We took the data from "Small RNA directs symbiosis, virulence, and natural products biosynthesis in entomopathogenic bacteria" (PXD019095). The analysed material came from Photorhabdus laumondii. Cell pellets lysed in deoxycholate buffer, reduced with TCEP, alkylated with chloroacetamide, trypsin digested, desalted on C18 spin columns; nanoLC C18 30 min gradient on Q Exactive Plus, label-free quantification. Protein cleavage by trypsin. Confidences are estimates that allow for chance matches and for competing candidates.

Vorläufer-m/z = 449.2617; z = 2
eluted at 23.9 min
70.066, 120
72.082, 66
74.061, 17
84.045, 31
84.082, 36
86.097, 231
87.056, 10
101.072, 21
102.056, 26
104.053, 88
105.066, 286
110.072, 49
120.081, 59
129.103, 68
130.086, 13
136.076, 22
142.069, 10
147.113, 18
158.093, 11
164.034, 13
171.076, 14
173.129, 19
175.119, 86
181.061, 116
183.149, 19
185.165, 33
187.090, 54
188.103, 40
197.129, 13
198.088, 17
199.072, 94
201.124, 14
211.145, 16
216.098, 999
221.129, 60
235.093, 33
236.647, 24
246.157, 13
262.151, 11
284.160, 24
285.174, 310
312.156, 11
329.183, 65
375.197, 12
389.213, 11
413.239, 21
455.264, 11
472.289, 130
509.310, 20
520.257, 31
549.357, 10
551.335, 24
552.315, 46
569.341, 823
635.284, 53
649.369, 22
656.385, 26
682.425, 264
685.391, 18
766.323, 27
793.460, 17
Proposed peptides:
* SQLPPLSR | 99%
Modifications: none; Formula: C39H68N12O12; Monoisotopic mass: 896.5080 Da; Precursor error: +1.0 ppm; Share of listed intensity explained: 71%; Backbone bonds with an ion: 5 of 7; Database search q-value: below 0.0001; From protein: Ribosomal RNA large subunit methyltransferase J (rlmJ, A0A6L9JST6); Position in protein: 150-157; Species: Photorhabdus laumondii; Observed mass: 896.509 Da
Fragment assignments: 70.07 -> immonium P | 84.05 -> immonium Q-NH3 | 86.10 -> immonium L/I | 101.07 -> immonium Q | 158.09 -> y1-NH3+ | 173.13 -> internal LS-CO | 175.12 -> y1+ | 183.15 -> internal LP-CO | 188.10 -> a2+ | 198.09 -> b2-H2O+ | 199.07 -> b2-NH3+ | 201.12 -> internal LS | 211.15 -> internal LP | 216.10 -> b2+ | 236.65 -> y4++ | 262.15 -> y2+ | 285.17 -> y5++ | 312.16 -> b3-NH3+ | 329.18 -> b3+ | 455.26 -> y4-NH3+ | 472.29 -> y4+ | 551.34 -> y5-H2O+ | 552.32 -> y5-NH3+ | 569.34 -> y5+ | 682.43 -> y6+ | 793.46 -> y7-NH3+